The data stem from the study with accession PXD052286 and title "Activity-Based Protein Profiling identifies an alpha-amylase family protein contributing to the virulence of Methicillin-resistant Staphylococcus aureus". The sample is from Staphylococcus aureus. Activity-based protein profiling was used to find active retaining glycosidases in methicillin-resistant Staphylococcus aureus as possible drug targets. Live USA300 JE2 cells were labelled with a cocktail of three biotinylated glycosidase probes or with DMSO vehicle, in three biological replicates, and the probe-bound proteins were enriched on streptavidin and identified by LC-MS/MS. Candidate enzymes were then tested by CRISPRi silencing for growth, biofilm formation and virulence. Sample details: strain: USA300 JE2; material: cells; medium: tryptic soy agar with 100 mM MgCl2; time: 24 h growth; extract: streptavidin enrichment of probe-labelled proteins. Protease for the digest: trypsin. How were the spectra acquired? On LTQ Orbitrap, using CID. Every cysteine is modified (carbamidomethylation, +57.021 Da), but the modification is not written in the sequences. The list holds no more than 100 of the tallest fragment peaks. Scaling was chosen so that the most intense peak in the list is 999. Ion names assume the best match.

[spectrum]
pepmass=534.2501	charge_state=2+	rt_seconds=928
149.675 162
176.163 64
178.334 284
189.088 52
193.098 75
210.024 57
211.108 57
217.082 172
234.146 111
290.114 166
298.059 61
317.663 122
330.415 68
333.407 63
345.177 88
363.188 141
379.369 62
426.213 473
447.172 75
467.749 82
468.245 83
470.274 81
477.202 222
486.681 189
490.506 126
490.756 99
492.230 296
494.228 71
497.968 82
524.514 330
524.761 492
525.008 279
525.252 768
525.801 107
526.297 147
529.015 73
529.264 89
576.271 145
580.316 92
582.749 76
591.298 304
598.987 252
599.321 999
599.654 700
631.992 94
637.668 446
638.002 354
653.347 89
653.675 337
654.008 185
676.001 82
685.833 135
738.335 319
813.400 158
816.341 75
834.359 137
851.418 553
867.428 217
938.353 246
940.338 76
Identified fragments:
* 234.146 = y2 +SK
* 363.188 = y3 +E
* 492.230 = y4 +E
* 591.298 = y5 +V
* 738.335 = y6 +M(ox)
* 851.418 = y7 +L
* 426.213 = y7(2+)
* 217.082 = b2 +TD
* 477.202 = b4 +LM(ox)
* 576.271 = b5 +V
* 834.359 = b7 +EE
* 345.177 = y3-H2O
* 816.341 = b7-H2O
* 189.088 = a2
Best hit: TDLM(ox)VEESK 0.99
Modifications: oxidation on M4 | Error: +0.4 ppm | Bond coverage: 6 of 8 | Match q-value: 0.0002 | Source protein: 6-phosphogluconate dehydrogenase, decarboxylating (gnd, Q931R3) | Position in protein: 38-46 | Species: Staphylococcus aureus | Measured neutral mass: 1066.486 Da